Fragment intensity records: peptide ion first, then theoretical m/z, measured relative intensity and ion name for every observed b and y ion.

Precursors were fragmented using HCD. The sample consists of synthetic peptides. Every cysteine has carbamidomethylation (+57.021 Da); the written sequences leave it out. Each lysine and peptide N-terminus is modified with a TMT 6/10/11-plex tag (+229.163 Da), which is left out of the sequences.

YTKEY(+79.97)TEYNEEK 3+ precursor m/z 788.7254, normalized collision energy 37
m/z:1453.702, RelativeIntensity:6, ann:b(7)
m/z:1384.587, RelativeIntensity:11, ann:y(8)
m/z:1141.557, RelativeIntensity:17, ann:y(7)
m/z:1040.510, RelativeIntensity:20, ann:y(6)
m/z:994.950, RelativeIntensity:20, ann:b(11) 2+
m/z:986.471, RelativeIntensity:27, ann:y(11) 2+
m/z:980.582, RelativeIntensity:8, ann:b(4)
m/z:935.947, RelativeIntensity:13, ann:y(10) 2+
m/z:930.429, RelativeIntensity:22, ann:b(10) 2+
m/z:911.467, RelativeIntensity:47, ann:y(5)
m/z:865.908, RelativeIntensity:33, ann:b(9) 2+
m/z:851.539, RelativeIntensity:6, ann:b(3)
m/z:808.886, RelativeIntensity:29, ann:b(8) 2+
m/z:748.404, RelativeIntensity:84, ann:y(4)
m/z:727.354, RelativeIntensity:52, ann:b(7) 2+
m/z:662.833, RelativeIntensity:14, ann:b(6) 2+
m/z:634.361, RelativeIntensity:46, ann:y(3)
m/z:612.309, RelativeIntensity:27, ann:b(5) 2+
m/z:505.318, RelativeIntensity:70, ann:y(2)
m/z:494.281, RelativeIntensity:23, ann:b(2)
m/z:490.794, RelativeIntensity:54, ann:b(4) 2+
m/z:426.273, RelativeIntensity:22, ann:b(3) 2+
m/z:393.234, RelativeIntensity:48, ann:b(1)
m/z:376.276, RelativeIntensity:100, ann:y(1)

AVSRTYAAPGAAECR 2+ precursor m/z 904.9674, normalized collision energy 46
m/z:1166.526, RelativeIntensity:8, ann:y(11)
m/z:1065.478, RelativeIntensity:8, ann:y(10)
m/z:1049.594, RelativeIntensity:5, ann:b(8)
m/z:978.557, RelativeIntensity:9, ann:b(7)
m/z:907.520, RelativeIntensity:3, ann:b(6)
m/z:902.415, RelativeIntensity:10, ann:y(9)
m/z:831.378, RelativeIntensity:9, ann:y(8)
m/z:760.341, RelativeIntensity:26, ann:y(7)
m/z:673.375, RelativeIntensity:5, ann:b(12) 2+
m/z:663.288, RelativeIntensity:4, ann:y(6)
m/z:643.409, RelativeIntensity:8, ann:b(4)
m/z:637.856, RelativeIntensity:12, ann:b(11) 2+
m/z:606.266, RelativeIntensity:4, ann:y(5)
m/z:602.338, RelativeIntensity:21, ann:b(10) 2+
m/z:535.229, RelativeIntensity:6, ann:y(4)
m/z:525.301, RelativeIntensity:9, ann:b(8) 2+
m/z:489.782, RelativeIntensity:6, ann:b(7) 2+
m/z:487.308, RelativeIntensity:15, ann:b(3)
m/z:400.276, RelativeIntensity:46, ann:b(2)
m/z:335.150, RelativeIntensity:74, ann:y(2)
m/z:301.207, RelativeIntensity:100, ann:b(1)
m/z:175.119, RelativeIntensity:65, ann:y(1)

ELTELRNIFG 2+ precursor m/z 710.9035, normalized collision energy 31
m/z:1062.594, RelativeIntensity:29, ann:y(9)
m/z:949.510, RelativeIntensity:15, ann:y(8)
m/z:848.462, RelativeIntensity:5, ann:y(7)
m/z:815.471, RelativeIntensity:15, ann:b(5)
m/z:719.420, RelativeIntensity:59, ann:y(6)
m/z:702.387, RelativeIntensity:100, ann:b(4)
m/z:673.388, RelativeIntensity:41, ann:b(9) 2+
m/z:606.336, RelativeIntensity:2, ann:y(5)
m/z:599.853, RelativeIntensity:24, ann:b(8) 2+
m/z:573.345, RelativeIntensity:11, ann:b(3)
m/z:543.311, RelativeIntensity:20, ann:b(7) 2+
m/z:486.290, RelativeIntensity:29, ann:b(6) 2+
m/z:472.297, RelativeIntensity:16, ann:b(2)
m/z:450.235, RelativeIntensity:2, ann:y(4)
m/z:360.214, RelativeIntensity:4, ann:y(6) 2+
m/z:359.213, RelativeIntensity:29, ann:b(1)
m/z:223.108, RelativeIntensity:12, ann:y(2)